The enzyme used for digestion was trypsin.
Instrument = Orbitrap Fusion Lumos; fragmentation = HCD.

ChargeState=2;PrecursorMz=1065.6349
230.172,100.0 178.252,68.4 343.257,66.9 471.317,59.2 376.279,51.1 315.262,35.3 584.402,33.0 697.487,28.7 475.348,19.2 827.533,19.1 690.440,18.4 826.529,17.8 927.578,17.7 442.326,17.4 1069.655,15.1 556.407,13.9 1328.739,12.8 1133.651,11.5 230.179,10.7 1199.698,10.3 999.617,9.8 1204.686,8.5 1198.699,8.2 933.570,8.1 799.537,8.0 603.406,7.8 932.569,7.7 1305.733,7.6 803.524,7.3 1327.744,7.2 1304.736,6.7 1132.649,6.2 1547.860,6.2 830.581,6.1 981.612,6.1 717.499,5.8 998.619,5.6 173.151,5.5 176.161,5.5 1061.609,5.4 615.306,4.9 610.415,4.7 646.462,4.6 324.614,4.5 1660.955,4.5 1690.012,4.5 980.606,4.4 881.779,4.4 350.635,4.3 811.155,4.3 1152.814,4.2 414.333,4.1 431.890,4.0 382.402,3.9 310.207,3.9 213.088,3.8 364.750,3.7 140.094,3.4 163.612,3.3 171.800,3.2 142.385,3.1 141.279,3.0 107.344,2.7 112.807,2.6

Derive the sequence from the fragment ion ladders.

Precursor (2+) at m/z 1065.6349: neutral mass 2129.255 Da.

y ions in order from the C-terminus, measured from water plus a proton (19.018):
y1 376.279: +357.261 = K(+229.16)
y2 475.348: +99.069 = V
y3 603.406: +128.058 = Q
y4 690.440: +87.034 = S
y5 803.524: +113.084 = L/I
y6 932.569: +129.045 = E
y7 1061.609: +129.040 = E
y8 1132.649: +71.040 = A
y10 1304.736: +172.087 = a gap that could be A + T
Last y ion to whole peptide (MH+): 825.53 = a stretch that the mass alone does not identify

From the N-terminus, the b series, with one proton (1.007) as its origin:
b1 343.257: +342.250 = L/I with the terminal +229.16
b2 471.317: +128.060 = Q
b3 584.402: +113.085 = L/I
b4 697.487: +113.085 = L/I
b5 826.529: +129.042 = E
b6 927.578: +101.049 = T
b7 998.619: +71.041 = A
b8 1069.655: +71.036 = A
b9 1198.699: +129.044 = E
b10 1327.744: +129.045 = E

The matching sequence is (+229.16)-IQLLETAAEELSQVK(+229.16), which has a calculated mass of 2129.235 Da. Caveat: nothing in these steps tells L from I.

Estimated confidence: very high
Annotated peaks: 230.172 intact tag, 315.262 a1, 343.257 b1, 376.279 y1, 471.317 b2, 475.348 y2, 556.407 a3, 584.402 b3, 603.406 y3, 690.440 y4, 697.487 b4, 803.524 y5, 826.529 b5, 827.533 b5 M+1, 927.578 b6, 932.569 y6, 933.570 y6 M+1, 980.606 b7-H2O, 998.619 b7, 1061.609 y7, 1069.655 b8, 1132.649 y8, 1198.699 b9, 1199.698 b9 M+1, 1304.736 y10, 1305.733 y10 M+1, 1327.744 b10